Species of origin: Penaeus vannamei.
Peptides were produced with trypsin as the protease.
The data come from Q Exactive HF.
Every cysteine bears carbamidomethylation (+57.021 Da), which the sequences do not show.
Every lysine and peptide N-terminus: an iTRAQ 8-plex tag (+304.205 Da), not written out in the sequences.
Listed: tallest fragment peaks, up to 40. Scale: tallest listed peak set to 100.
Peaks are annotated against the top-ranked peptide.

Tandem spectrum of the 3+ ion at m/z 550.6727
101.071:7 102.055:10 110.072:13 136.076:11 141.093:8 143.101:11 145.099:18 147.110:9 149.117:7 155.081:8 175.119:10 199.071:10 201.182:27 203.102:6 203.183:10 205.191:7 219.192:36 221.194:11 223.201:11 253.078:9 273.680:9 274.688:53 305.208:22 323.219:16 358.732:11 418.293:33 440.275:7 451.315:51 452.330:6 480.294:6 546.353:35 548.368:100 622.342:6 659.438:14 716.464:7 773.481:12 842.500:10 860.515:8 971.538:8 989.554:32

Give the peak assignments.
451.315 -> y1 +K, 548.368 -> y2 +P, 274.688 -> y2++, 418.293 -> b1 +I, 546.353 -> b2 +Q, 659.438 -> b3 +L, 716.464 -> b4 +G, 773.481 -> b5 +G, 860.515 -> b6 +S, 989.554 -> b7 +E, 842.500 -> b6-H2O, 971.538 -> b7-H2O, 101.071 -> immonium Q, 102.055 -> immonium E

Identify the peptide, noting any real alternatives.
  IQLGGSELPK, probability 99%

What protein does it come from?
Protein phosphatase inhibitor 2 (C7M84_001473, A0A3R7ML93), residues 85 to 94.